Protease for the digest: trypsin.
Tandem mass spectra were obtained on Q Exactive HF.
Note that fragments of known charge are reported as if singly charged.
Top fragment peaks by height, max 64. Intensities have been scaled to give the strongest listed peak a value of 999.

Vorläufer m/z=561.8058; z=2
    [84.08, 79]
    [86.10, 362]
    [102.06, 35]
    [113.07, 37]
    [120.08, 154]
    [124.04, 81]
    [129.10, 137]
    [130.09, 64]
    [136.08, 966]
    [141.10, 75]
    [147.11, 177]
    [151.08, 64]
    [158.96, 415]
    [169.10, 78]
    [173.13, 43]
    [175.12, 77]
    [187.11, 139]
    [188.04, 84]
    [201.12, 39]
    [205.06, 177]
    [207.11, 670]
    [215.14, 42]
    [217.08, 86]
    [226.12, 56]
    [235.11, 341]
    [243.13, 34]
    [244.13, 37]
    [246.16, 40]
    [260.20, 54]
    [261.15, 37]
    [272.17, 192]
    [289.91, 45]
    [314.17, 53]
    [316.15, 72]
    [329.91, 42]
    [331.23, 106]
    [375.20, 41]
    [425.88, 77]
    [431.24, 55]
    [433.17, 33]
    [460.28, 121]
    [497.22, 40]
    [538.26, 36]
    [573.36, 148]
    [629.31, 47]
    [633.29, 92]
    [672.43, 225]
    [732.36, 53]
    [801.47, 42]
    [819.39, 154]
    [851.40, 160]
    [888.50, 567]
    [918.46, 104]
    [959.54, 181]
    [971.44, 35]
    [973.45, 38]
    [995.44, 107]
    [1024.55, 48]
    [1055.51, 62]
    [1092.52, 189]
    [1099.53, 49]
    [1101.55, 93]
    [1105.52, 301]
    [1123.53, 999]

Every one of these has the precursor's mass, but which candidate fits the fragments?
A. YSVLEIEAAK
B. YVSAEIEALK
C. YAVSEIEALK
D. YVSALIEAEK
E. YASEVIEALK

Answer: E (YASEVIEALK).

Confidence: firm
Matched peaks: 136.08: imm(Y) | 207.11: a2 | 888.50: y8 | 86.10: imm(L/I) | 235.11: b2 | 672.43: y6 | 959.54: y9 | 147.11: y1 | 573.36: y5 | 129.10: y1-H2O | 460.28: y4 | 331.23: y3 | 217.08: int. SE | 84.08: imm(K-NH3) | 316.15: int. SEV | 130.09: y1-NH3 | 260.20: y2 | 314.17: int. IEA | 215.14: int. IE-CO | 801.47: y7 | 102.06: imm(E) | 243.13: int. IE | 433.17: b4-H2O